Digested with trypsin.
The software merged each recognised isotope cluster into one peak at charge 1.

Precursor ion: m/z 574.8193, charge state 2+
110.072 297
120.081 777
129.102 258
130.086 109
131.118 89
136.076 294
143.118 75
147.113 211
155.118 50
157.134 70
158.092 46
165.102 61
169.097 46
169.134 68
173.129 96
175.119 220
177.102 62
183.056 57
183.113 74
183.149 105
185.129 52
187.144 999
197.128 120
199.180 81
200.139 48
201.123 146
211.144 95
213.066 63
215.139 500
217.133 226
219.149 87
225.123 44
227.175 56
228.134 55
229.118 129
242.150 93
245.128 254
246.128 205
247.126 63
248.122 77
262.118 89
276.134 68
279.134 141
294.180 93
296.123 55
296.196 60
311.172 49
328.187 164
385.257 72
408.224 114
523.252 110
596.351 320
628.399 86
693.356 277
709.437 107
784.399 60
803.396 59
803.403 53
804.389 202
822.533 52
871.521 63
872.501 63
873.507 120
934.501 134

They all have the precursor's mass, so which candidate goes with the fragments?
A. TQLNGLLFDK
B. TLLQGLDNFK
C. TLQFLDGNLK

B, peptide TLLQGLDNFK. Matched b and y ions stand at 1 for A, 7 for B and 3 for C.

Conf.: near certain, 99%
Matched peaks:
120.081	immonium F
129.102	y1-H2O
130.086	y1-NH3
147.113	y1
187.144	a2
197.128	b2-H2O
199.180	LL-CO internal
201.123	LD-CO internal
215.139	b2
227.175	LL internal
229.118	LD internal
242.150	LQ internal
262.118	NF internal
294.180	y2
408.224	y3
523.252	y4
693.356	y6
803.403	y7-H2O
804.389	y7-NH3
934.501	y8